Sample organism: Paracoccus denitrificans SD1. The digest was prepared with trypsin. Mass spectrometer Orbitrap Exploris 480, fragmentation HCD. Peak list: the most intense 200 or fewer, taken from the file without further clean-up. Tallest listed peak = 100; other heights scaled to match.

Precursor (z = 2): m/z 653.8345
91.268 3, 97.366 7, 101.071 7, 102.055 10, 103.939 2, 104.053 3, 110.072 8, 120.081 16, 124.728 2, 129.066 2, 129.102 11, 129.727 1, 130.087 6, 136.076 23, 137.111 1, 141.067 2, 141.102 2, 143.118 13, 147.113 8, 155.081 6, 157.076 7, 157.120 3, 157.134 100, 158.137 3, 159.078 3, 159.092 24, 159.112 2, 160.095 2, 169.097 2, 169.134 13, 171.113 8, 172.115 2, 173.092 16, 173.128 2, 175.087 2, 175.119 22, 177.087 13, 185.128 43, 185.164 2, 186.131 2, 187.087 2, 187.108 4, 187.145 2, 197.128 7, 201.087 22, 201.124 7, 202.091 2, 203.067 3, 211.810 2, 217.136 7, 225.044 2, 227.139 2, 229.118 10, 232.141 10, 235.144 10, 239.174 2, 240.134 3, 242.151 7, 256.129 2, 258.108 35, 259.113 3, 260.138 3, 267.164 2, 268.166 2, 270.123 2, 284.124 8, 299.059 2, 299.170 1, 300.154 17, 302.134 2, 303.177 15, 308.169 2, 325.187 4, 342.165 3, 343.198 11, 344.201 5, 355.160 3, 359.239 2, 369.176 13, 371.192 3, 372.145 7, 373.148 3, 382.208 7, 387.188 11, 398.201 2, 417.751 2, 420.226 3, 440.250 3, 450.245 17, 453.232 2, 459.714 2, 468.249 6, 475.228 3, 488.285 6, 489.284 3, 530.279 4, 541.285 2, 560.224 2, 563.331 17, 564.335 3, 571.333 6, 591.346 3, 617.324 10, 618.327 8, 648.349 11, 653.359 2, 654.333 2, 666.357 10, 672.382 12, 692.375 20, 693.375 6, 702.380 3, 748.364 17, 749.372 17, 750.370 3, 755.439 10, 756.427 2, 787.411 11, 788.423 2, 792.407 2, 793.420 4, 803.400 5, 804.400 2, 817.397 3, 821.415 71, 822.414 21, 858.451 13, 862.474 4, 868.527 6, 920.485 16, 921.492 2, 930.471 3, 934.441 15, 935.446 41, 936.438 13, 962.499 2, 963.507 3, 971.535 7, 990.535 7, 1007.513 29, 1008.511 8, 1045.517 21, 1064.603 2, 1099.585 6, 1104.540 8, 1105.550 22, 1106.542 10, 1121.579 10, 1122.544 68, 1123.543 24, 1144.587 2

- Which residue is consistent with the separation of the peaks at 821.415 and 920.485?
  The separation is 99.070, consistent with valine (V) at residue mass 99.068.

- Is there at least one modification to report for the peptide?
  Nope.

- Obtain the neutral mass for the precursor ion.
  1305.654 Da. Working: subtract the proton mass 1.00728 from the m/z, then multiply by 2.

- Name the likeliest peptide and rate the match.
  1. AIDSVEELFAGR (very high, 99%)

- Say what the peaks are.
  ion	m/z
y(1)	175.119
y(2)	232.141
y(3)	303.177
y(4)	450.245
y(5)	563.331
y(6)	692.375
y(7)	821.415
y(8)	920.485
y(9)	1007.513
y(10)	1122.544
b(2)	185.128
b(3)	300.154
b(4)	387.188
y(7)-H2O	803.400
y(10)-H2O	1104.540
b(4)-H2O	369.176
b(5)-H2O	468.249
a(2)	157.134
internal AG-CO	101.071
internal AG	129.066
internal SV-CO	159.112
internal SV-H2O	169.097
internal SV	187.108
internal ID-CO	201.124
internal DS	203.067
internal ID	229.118
internal DSV-H2O	284.124
internal DSV	302.134
immonium E	102.055
immonium F	120.081
a(2) M+1	158.137
b(2) M+1	186.131
y(5) M+1	564.335
y(6) M+1	693.375
y(7)-H2O M+1	804.400
y(7) M+1	822.414
y(8) M+1	921.492
y(9) M+1	1008.511
y(10) M+1	1123.543
Apparently also in the isolation window: AEGLWMEALER (2+, m/z 652.82): b(2) 201.087, b(3) 258.108, b(4) 371.192, y(4) 488.285, y(5) 617.324, y(6) 748.364, y(7) 934.441